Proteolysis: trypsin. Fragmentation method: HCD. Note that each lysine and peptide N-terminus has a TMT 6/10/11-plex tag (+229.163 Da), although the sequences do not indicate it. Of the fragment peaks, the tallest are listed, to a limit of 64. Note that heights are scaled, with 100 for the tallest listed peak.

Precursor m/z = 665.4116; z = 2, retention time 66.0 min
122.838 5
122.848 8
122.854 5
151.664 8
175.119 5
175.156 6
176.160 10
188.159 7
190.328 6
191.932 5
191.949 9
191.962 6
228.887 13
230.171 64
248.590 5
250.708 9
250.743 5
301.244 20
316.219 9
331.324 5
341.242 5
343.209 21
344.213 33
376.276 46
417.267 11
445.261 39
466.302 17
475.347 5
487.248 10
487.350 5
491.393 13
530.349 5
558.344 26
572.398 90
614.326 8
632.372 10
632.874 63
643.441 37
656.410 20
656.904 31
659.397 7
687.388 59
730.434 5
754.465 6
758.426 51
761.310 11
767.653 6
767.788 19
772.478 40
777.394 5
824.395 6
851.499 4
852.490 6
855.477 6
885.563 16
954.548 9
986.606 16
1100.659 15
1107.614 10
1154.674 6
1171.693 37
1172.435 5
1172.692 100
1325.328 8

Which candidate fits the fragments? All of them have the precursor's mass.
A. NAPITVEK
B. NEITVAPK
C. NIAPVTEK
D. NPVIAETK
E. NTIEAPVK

E
b and y ions matched to peaks: 4 for A, 6 for B, 4 for C, 4 for D and 14 for E.

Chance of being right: 0.99
Fragment assignments: {"230.171": "tag ion", "316.219": "a1", "344.213": "b1", "376.276": "y1", "417.267": "a2", "445.261": "b2", "475.347": "y2", "530.349": "a3", "558.344": "b3", "572.398": "y3", "643.441": "y4", "656.410": "precursor-H2O^2", "656.904": "precursor-NH3^2", "659.397": "a4", "687.388": "b4", "730.434": "a5", "754.465": "y5-H2O", "758.426": "b5", "772.478": "y5", "855.477": "b6", "885.563": "y6", "954.548": "b7", "986.606": "y7"}